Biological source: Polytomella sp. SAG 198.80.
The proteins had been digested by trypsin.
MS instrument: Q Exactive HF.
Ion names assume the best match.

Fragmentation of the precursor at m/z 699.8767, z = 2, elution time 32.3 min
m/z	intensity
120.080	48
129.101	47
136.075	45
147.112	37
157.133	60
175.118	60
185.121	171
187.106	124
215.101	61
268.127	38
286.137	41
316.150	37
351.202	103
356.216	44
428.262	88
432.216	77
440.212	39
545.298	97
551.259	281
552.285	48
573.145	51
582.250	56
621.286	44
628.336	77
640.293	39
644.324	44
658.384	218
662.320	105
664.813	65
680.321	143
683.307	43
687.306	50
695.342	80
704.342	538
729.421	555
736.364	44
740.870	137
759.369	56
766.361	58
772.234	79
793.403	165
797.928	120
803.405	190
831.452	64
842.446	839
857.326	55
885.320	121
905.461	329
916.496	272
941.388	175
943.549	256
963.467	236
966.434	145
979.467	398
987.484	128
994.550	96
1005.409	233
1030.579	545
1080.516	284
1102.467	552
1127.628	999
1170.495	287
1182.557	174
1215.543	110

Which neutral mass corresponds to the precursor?
Taking the proton mass 1.00728 off the m/z and then multiplying by 2 gives 1397.739 Da.

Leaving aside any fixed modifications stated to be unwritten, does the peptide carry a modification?
None.

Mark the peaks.
175.118 -> y1 | 268.127 -> int PST-H2O | 286.137 -> int PST | 432.216 -> y3 | 545.298 -> y4 | 658.384 -> y5 | 729.421 -> y6 | 943.549 -> y8 | 1030.579 -> y9 | 1127.628 -> y10

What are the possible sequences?
* EAAPSTLALLQER | almost certain